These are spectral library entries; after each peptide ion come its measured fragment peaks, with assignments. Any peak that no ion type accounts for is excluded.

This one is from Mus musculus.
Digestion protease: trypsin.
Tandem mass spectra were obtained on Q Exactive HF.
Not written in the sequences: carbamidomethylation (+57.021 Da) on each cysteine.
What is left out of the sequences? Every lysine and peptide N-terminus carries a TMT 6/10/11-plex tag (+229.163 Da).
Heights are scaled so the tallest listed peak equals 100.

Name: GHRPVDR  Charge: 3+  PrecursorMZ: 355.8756
110.072: 46 [imm(H)]
112.087: 38 [imm(R-NH3)]
158.093: 14 [y1-NH3]
169.134: 29 [internal-PV-CO]
175.119: 100 [y1]
197.129: 10 [internal-PV]
212.629: 6 [b2^2+]
230.170: 20 [cleaved tag]
243.637: 10 [y4^2+]
259.197: 8 [a1]
273.120: 13 [y2-NH3]
282.167: 18 [b3-NH3^2+]
287.192: 22 [b1]
290.146: 11 [y2]
290.680: 8 [b3^2+]
312.155: 8 [internal-PVD]
381.704: 6 [y6-NH3^2+]
389.215: 22 [y3]
396.256: 20 [a2]
424.248: 14 [b2]
468.256: 9 [y4-H2O]
469.240: 12 [y4-NH3]
486.267: 89 [y4]
563.326: 12 [b3-NH3]
Probability: 0.99

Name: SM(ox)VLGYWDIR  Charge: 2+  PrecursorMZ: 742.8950
112.087: 3 [imm(R-NH3)]
136.076: 12 [imm(Y)]
158.093: 8 [y1-NH3]
159.092: 11 [imm(W)]
175.119: 33 [y1]
230.171: 47 [cleaved tag]
271.177: 8 [y2-NH3]
288.203: 100 [y2]
317.203: 13 [b1]
400.240: 12 [b2-CH4SO]
499.309: 15 [b3-CH4SO]
612.393: 9 [b4-CH4SO]
669.415: 17 [b5-CH4SO]
710.895: 8 [precursor-CH4SO^2+]
733.414: 4 [b5]
809.394: 4 [y6]
832.478: 8 [b6-CH4SO]
922.476: 4 [y7]
1021.550: 4 [y8]
1133.586: 12 [b8-CH4SO]
Probability: 0.99